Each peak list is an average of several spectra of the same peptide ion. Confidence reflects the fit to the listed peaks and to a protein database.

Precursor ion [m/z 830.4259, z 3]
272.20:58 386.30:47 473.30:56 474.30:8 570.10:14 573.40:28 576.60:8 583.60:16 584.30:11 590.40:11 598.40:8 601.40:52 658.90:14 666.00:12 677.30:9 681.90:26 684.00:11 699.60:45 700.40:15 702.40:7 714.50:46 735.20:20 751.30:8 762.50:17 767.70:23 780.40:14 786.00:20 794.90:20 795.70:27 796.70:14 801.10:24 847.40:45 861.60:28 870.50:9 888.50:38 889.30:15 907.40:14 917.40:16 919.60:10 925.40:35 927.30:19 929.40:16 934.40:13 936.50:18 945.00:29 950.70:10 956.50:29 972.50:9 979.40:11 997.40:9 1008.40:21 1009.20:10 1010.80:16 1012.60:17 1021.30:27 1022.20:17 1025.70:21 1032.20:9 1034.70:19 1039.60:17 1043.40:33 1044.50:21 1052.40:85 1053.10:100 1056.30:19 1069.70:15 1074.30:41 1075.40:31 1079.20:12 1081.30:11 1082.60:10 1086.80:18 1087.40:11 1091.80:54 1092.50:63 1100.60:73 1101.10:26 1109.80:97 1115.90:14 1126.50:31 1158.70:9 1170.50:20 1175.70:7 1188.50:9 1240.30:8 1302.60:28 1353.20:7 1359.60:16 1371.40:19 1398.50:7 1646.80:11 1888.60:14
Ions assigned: 272.20 y2+, 386.30 y3+, 473.30 y4+, 601.40 y5+, 714.50 y6+, 956.50 y8+, 1043.40 y9+, 699.60 y13++, 735.20 y14++, 907.40 y18++, 950.70 y19++, 1032.20 y20++, 590.40 b5+, 677.30 b6+, 847.40 b8+, 934.40 b9+, 1092.50 b11+, 1302.60 b13+, 1359.60 b14+, 767.70 b16++, 1646.80 b17+, 888.50 b18++, 945.00 b19++, 1052.40 b21++, 1109.80 b22++, 584.30 y5-NH3+, 1170.50 y11-NH3+, 917.40 b9-NH3+, 1100.60 b22-H2O++, 474.30 y4+ M+1, 1044.50 y9+ M+1
Likeliest peptide: QLANYSGISSAPLGSSLELQSNPR (confidence 99%)
PTMs: none
Theoretical neutral mass: 2488.2558 Da
Share of listed intensity explained: 48%
From protein: Nuclear cap-binding protein subunit 2 (cbc2, Q9P383)
Residues: 152-175
Residues whose order the peaks leave open: Q1-N4, G7-I8, P12-L13, P23-R24

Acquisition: Organism of origin: Schizosaccharomyces pombe. How were the ions fragmented? By CID. Fragment masses are of low resolution, good to about 0.5 m/z.